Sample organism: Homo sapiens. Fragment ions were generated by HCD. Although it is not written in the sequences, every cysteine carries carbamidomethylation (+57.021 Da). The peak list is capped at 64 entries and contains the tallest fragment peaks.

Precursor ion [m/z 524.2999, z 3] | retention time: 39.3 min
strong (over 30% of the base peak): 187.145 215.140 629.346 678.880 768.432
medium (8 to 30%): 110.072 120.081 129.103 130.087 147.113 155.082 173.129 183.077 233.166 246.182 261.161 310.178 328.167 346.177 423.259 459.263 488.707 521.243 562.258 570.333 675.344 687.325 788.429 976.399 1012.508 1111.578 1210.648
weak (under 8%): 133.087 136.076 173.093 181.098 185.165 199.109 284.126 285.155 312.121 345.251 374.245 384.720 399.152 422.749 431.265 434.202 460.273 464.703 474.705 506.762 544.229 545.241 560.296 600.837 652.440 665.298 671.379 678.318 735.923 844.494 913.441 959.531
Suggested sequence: TLVGQLDLRDDVVK
Chance of being right: 0.99
Mods: none
Theoretical neutral mass: 1569.8726 Da
Error: +3.3 ppm
From protein: MAP3K12-binding inhibitory protein 1 (MBIP, Q9NS73)
Location: 39-52
Organism: Homo sapiens
Measured neutral mass: 1569.878 Da
Order taken from the database: T1-L2, Q5-D7, L8-D11
Marked peaks: 187.145 a(2) | 678.880 y(12)++ | 629.346 y(11)++ | 215.140 b(2) | 147.113 y(1) | 129.103 y(1)-H2O | 130.087 y(1)-NH3 | 246.182 y(2) | 173.129 y(3)++ | 422.749 y(7)++ | 844.494 y(7) | 600.837 y(10)++ | 345.251 y(3) | 285.155 VGQ internal